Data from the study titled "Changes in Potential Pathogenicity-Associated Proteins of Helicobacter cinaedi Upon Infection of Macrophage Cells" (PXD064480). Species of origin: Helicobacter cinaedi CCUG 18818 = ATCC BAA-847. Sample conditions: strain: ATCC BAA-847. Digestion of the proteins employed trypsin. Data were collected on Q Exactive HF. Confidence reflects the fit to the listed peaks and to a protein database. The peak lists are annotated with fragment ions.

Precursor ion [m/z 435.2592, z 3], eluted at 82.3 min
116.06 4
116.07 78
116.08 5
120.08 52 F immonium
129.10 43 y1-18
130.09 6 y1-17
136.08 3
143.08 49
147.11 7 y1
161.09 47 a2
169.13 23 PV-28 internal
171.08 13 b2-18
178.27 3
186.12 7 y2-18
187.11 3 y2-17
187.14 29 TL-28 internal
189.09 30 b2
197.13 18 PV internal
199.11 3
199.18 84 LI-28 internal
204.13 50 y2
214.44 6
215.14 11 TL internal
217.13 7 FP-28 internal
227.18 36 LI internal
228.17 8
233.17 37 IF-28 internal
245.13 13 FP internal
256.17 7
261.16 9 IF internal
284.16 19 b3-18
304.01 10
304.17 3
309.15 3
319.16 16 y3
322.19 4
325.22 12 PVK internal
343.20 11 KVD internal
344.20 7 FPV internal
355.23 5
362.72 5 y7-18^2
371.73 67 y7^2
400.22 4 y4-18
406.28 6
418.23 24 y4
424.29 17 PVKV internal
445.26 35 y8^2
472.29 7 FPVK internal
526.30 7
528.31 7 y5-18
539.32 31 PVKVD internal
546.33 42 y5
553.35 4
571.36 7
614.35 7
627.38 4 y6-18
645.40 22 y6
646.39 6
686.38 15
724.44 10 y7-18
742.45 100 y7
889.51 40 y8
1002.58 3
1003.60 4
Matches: {"STLIFPVKVDGK": "confident, 99%"}
PTMs: none | Theoretical neutral mass: 1302.7547 Da | Precursor error: +0.8 ppm | Explained intensity: 80% | Protein match: Large ribosomal subunit protein bL25 (rplY, A0AAI8MLH2) | Position in protein: 53-64 | Protein's organism: Helicobacter cinaedi | Neutral mass: 1302.756 Da